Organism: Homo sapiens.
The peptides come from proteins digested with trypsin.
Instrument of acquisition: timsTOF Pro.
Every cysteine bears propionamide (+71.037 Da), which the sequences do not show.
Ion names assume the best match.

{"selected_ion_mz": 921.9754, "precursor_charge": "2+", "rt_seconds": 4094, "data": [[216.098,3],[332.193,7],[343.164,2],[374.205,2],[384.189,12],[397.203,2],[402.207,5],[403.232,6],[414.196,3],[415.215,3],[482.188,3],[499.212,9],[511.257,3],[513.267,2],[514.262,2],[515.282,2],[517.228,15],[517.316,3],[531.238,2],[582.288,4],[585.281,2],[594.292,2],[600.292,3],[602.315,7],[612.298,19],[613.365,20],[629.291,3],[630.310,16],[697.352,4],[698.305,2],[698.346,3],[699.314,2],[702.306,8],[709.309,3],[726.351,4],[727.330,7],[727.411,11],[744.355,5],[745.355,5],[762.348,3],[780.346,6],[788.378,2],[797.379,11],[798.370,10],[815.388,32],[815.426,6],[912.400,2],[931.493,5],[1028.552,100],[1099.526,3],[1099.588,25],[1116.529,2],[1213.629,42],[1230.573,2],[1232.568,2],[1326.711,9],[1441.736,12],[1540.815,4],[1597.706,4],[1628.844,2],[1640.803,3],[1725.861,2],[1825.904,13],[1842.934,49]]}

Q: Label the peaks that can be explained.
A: 332.193 -> y4, 403.232 -> y5 +A, 613.365 -> y7 +PL, 727.411 -> y8 +N, 931.493 -> y10 +GF, 1028.552 -> y11 +P, 1099.588 -> y12 +A, 1213.629 -> y13 +N, 1326.711 -> y14 +I, 1441.736 -> y15 +D, 1540.815 -> y16 +V, 216.098 -> b2 +SQ, 517.228 -> b5 +SVD, 630.310 -> b6 +I, 744.355 -> b7 +N, 815.388 -> b8 +A, 1116.529 -> b11 +PGF, 1230.573 -> b12 +N, 384.189 -> b4-H2O, 499.212 -> b5-H2O, 612.298 -> b6-H2O, 726.351 -> b7-H2O, 727.330 -> b7-NH3, 797.379 -> b8-H2O, 798.370 -> b8-NH3, 602.315 -> a6, 1842.934 -> parent, 414.196 -> int DINA, 415.215 -> int SVDI

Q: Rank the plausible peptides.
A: SQSVDINAPGFNPLAGAGK, very high, 99%

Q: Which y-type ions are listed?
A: y4, y5, y7, y8, y10, y11, y12, y13, y14, y15 and y16.